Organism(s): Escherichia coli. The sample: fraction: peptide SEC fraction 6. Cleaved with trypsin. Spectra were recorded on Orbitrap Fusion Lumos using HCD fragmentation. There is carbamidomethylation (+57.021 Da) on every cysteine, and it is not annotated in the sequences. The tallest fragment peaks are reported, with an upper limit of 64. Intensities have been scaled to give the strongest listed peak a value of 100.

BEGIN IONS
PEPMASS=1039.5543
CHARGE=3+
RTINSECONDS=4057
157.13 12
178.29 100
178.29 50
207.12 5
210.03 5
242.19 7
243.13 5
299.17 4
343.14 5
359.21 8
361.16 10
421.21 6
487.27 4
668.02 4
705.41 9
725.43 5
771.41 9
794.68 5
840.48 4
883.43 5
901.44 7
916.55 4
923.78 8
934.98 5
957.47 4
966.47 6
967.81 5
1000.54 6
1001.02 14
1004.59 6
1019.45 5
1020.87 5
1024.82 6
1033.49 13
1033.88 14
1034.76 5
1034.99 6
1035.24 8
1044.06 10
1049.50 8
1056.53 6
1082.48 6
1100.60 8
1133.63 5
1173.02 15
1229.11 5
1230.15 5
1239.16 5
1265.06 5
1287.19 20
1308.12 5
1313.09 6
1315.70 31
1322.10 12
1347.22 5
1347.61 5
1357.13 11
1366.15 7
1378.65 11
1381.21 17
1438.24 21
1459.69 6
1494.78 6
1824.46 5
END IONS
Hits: {"KLNMGPEFLSAFTVGDQLLWGAAEPLRR": "90%"}
Chemical formula: C142H222N38O39S
Theoretical neutral mass: 3115.6277 Da
Precursor error: +4.3 ppm
Explained intensity: 25%
Order not fixed by the main ion series: P6-F8, A11-D16, Q17-R28
Peaks accounted for: 705.41 = y12 2+, 1000.54 = y18 2+, 1044.06 = y19 2+, 1100.60 = y20 2+, 1287.19 = y23 2+, 1315.70 = y24 2+, 1381.21 = y25 2+, 1438.24 = y26 2+, 1494.78 = y27 2+, 242.19 = b2, 487.27 = b4, 1230.15 = y22-NH3 2+, 1033.88 = p-NH3 3+